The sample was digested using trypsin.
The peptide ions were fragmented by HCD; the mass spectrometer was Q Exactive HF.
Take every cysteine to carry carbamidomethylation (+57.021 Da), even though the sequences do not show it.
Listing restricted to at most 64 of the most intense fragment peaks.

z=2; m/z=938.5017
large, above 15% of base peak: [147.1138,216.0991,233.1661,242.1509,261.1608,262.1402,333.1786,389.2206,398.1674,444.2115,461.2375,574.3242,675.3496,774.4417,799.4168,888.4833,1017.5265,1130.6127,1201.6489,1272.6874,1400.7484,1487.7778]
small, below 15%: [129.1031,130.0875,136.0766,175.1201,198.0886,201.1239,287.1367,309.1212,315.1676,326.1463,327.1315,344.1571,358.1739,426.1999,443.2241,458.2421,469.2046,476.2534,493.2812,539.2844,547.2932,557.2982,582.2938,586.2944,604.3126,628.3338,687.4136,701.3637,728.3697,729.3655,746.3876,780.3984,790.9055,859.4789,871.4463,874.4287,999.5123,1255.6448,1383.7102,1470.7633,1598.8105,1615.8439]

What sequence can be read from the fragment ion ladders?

The precursor, m/z 938.5017 with charge state 2+, has neutral mass 1874.989 Da.

In the y series, reading runs from the C-terminus and begins at water plus a proton (19.018):
y1 147.1138: +128.0960 = K
y2 262.1402: +115.0264 = D
y3 333.1786: +71.0384 = A
y4 461.2375: +128.0589 = Q
y5 574.3242: +113.0867 = L/I
y6 687.4136: +113.0894 = L/I
y7 774.4417: +87.0281 = S
y8 888.4833: +114.0416 = N
y9 1017.5265: +129.0432 = E
y10 1130.6127: +113.0862 = L/I
y11 1201.6489: +71.0362 = A
y12 1272.6874: +71.0385 = A
y13 1400.7484: +128.0610 = Q
y14 1487.7778: +87.0294 = S
y15 1615.8439: +128.0661 = Q
Step from the last y ion to MH+: 260.15 = a gap that fits F + L/I (order open)

Stepping through the b ions from the N-terminus, beginning from a proton (1.007):
b2 261.1608: +260.1535 = a gap that fits F + L/I (order open)
b3 389.2206: +128.0598 = Q
b4 476.2534: +87.0328 = S
b5 604.3126: +128.0592 = Q
b6 675.3496: +71.0370 = A
b7 746.3876: +71.0380 = A
b8 859.4789: +113.0913 = L/I

From these steps alone: [260.1535]QSQAALENSLLQADK. L is written for L/I.

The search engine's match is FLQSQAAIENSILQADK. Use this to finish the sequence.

- FL: calculated 260.152, observed 260.1535
Whole peptide: calculated 1874.974 Da, measured 1874.989.

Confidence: 0.99
Fragment annotation: 1201.6489 is y11+ | 1272.6874 is y12+ | 1017.5265 is y9+ | 1487.7778 is y14+ | 1130.6127 is y10+ | 233.1661 is a2+ | 574.3242 is y5+ | 389.2206 is b3+ | 888.4833 is y8+ | 461.2375 is y4+ | 261.1608 is b2+ | 333.1786 is y3+ | 216.0991 is internal QS | 1400.7484 is y13+ | 799.4168 is y15-H2O++ | 242.1509 is internal LQ | 675.3496 is b6+ | 774.4417 is y7+ | 262.1402 is y2+ | 444.2115 is y4-NH3+ | 147.1138 is y1+ | 1383.7102 is y13-NH3+ | 476.2534 is b4+ | 746.3876 is b7+ | 129.1031 is y1-H2O+ | 458.2421 is b4-H2O+ | 344.1571 is internal QSQ | 287.1367 is internal SQA | 198.0886 is internal QS-H2O | 326.1463 is internal QSQ-H2O | 687.4136 is y6+ | 1598.8105 is y15-NH3+ | 999.5123 is y9-H2O+ | 1470.7633 is y14-NH3+ | 604.3126 is b5+ | 729.3655 is b7-NH3+ | 315.1676 is y3-H2O+ | 1615.8439 is y15+ | 443.2241 is y4-H2O+ | 358.1739 is internal SQAA | 130.0875 is y1-NH3+ | 201.1239 is internal SI | 859.4789 is b8+ | 728.3697 is b7-H2O+ | 628.3338 is y12-NH3++ | 557.2982 is y5-NH3+